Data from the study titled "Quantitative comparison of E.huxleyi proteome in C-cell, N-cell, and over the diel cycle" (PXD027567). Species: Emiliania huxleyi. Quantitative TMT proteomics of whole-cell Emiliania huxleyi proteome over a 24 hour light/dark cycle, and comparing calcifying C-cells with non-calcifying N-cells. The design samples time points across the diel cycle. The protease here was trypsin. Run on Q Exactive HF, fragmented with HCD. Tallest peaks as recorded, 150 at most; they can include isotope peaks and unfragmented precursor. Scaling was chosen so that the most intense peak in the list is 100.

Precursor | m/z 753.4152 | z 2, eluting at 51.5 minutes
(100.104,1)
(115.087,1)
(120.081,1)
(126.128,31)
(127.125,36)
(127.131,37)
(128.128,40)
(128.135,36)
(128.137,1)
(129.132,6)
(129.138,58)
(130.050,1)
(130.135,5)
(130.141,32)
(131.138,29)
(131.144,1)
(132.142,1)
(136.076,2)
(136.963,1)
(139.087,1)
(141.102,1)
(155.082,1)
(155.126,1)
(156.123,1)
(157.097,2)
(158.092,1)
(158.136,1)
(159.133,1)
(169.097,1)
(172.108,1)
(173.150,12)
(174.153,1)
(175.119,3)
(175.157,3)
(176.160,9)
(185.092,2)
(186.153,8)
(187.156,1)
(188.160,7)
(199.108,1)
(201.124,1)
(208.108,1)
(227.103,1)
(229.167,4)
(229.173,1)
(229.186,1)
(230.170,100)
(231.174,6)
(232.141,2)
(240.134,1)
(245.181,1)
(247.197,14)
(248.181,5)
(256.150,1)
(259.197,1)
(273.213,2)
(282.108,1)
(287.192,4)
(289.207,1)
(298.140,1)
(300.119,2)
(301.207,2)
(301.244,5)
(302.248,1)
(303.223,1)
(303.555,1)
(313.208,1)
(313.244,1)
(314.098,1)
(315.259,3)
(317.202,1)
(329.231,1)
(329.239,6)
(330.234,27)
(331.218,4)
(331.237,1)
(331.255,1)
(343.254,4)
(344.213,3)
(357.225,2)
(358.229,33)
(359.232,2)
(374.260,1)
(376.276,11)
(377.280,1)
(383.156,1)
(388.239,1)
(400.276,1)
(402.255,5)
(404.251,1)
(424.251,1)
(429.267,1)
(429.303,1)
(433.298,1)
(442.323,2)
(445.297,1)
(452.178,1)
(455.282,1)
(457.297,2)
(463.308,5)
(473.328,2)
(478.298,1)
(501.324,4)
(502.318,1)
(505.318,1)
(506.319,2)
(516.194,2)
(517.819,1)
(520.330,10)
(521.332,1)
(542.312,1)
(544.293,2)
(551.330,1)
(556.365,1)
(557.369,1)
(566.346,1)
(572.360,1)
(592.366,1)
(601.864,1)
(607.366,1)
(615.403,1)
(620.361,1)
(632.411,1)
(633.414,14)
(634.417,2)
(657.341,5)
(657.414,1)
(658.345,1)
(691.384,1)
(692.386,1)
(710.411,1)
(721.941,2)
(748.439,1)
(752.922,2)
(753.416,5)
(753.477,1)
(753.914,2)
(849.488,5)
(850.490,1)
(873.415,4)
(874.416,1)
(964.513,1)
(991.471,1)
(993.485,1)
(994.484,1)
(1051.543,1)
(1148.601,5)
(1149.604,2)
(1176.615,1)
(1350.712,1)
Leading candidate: [TMT6plex]-QPSDTDLGSK[TMT6plex] [confident, 99%]
Calculated monoisotopic mass: 1504.8139 Da; Explained intensity: 77%; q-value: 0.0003; Organism: Emiliania huxleyi; Order not fixed by the main ion series: none
What each peak is: y1 +K[TMT6plex] = 376.276; y2 +S = 463.308; y3 +G = 520.330; y4 +L = 633.414; y5 +D = 748.439; y6 +T = 849.488; y7 +D = 964.513; y8 +S = 1051.543; y9 +P = 1148.601; b1 +[TMT6plex]-Q = 358.229; b2 +P = 455.282; b3 +S = 542.312; b4 +D = 657.341; b6 +TD = 873.415; y2-H2O = 445.297; y3-H2O = 502.318; y4-H2O = 615.403; a1 = 330.234; precursor 2+ = 753.416; int PSD-H2O = 282.108; int PSD = 300.119; int PSDTD = 516.194; whole tag = 230.170; reporter = 126.128; reporter = 127.125; reporter = 127.131; reporter = 128.128; reporter = 128.135; reporter = 128.137; reporter = 129.132; reporter = 129.138; reporter = 130.135; reporter = 130.141; reporter = 131.138; reporter = 131.144; reporter isotope = 132.142; whole tag isotope = 231.174; a1 isotope = 331.237; b1 isotope = 359.232; y1 isotope = 377.280; y3 isotope = 521.332; y4 isotope = 634.417; b4 isotope = 658.345; precursor 2+ isotope = 753.914; y6 isotope = 850.490; b6 isotope = 874.416; y9 isotope = 1149.604